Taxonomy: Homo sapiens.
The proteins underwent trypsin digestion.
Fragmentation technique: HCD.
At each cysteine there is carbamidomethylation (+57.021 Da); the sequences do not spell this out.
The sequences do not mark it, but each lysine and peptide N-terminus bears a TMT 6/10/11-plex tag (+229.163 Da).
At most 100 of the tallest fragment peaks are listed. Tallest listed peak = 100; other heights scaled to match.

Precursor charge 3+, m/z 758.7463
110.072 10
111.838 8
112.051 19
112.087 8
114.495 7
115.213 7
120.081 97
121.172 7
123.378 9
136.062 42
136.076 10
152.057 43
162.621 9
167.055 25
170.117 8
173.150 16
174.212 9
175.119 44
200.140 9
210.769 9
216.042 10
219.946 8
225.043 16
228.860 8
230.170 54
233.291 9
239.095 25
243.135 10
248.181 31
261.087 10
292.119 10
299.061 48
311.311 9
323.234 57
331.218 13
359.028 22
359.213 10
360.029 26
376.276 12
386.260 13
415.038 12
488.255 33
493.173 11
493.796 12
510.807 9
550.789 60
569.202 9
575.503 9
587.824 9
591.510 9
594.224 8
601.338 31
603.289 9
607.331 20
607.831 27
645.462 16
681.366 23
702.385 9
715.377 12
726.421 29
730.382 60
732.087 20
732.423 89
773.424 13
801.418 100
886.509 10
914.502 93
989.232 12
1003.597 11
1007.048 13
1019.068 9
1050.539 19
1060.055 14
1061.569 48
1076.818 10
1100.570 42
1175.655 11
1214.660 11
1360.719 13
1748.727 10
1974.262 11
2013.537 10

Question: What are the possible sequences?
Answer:
- EELEALFLPY[Phospho]DLKR [99%]

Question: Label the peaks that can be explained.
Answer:
ion	m/z
b5	801.418
immonium F	120.081
b6	914.502
b4	730.382
y6^2	550.789
y3^2	323.234
tag ion	230.170
b7	1061.569
y1	175.119
y6	1100.570
b2	488.255
b3	601.338
y7^2 13C	607.831
y7^2	607.331
y3	645.462
y8	1360.719
a1	331.218
a5	773.424
immonium Y(ph)	216.042
internal EL	243.135
a6	886.509
b1	359.213
immonium Y	136.076
internal LPY[Phospho]D	569.202
a4	702.385
immonium R-NH3	112.087

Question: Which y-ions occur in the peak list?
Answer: y1, y3, y6, y7 and y8.

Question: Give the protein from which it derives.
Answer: RNA cytidine acetyltransferase (NAT10, Q9H0A0), residues 811 to 824.

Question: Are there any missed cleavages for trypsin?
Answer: 1 found, after K13.